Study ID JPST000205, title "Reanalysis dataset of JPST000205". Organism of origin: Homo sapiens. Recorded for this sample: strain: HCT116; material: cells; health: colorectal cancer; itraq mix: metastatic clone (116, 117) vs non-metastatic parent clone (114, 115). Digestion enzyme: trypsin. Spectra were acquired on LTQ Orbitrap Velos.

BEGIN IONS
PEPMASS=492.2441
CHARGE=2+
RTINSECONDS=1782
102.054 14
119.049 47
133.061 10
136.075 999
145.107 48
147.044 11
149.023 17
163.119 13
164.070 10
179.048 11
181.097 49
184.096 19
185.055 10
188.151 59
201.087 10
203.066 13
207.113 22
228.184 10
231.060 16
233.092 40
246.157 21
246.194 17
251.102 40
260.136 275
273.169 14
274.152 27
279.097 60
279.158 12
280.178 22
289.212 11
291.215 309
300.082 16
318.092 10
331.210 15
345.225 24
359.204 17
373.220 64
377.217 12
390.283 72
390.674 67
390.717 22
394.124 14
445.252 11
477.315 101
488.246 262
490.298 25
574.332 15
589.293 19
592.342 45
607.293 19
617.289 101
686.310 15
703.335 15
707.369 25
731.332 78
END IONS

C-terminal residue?
Residue: lysine (K).

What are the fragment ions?
291.22 y1 +K(itraq4)
390.28 y2 +V
477.32 y3 +S
592.34 y4 +D
707.37 y5 +D
574.33 y4-H2O
185.06 int DS-H2O
203.07 int DS
231.06 int DD
251.10 int YD-CO
279.10 int YD
300.08 int DDS-H2O
318.09 int DDS
394.12 int YDD
136.08 immonium Y

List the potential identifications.
(ac)-AYDDSVK(itraq4) [99%]

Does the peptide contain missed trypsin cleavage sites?
It has none.

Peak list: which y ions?
y1, y2, y3, y4 and y5.

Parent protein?
HMG domain-containing protein 4 (HMGXB4, Q9UGU5), residues 2 to 8.